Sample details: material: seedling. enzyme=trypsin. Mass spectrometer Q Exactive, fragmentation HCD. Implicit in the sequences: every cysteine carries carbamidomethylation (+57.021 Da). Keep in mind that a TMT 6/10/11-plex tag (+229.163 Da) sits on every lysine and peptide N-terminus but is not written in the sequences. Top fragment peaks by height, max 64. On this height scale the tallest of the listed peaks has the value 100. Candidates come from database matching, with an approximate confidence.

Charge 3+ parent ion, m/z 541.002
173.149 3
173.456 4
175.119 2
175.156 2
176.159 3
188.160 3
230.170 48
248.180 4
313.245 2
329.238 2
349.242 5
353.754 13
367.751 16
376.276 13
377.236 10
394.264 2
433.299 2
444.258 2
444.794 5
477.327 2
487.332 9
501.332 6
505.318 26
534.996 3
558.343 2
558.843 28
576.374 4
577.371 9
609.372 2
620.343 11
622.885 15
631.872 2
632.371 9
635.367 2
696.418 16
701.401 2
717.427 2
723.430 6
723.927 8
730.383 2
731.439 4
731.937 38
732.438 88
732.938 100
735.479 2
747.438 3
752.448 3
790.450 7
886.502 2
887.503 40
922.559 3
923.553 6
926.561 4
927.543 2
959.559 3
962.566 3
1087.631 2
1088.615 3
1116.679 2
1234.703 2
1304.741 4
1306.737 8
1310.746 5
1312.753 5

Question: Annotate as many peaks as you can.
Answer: 376.276 is y_1; 505.318 is y_2; 620.343 is y_3; 790.450 is y_5; 887.503 is y_6; 444.258 is y_6++; 622.885 is y_7++; 377.236 is b_1; 367.751 is b_2++; 444.794 is b_4++; 501.332 is b_5++; 1116.679 is b_6; 558.843 is b_6++; 349.242 is a_1; 534.996 is prec-H2O+++; 230.170 is intact tag

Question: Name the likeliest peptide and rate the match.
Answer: FKPGIDEK
Probability: 99%

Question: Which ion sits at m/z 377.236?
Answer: The ion b_1 gives the peak at m/z 377.236; it corresponds to the first residue (F), charge 1+.

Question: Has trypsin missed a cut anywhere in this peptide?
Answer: No missed sites.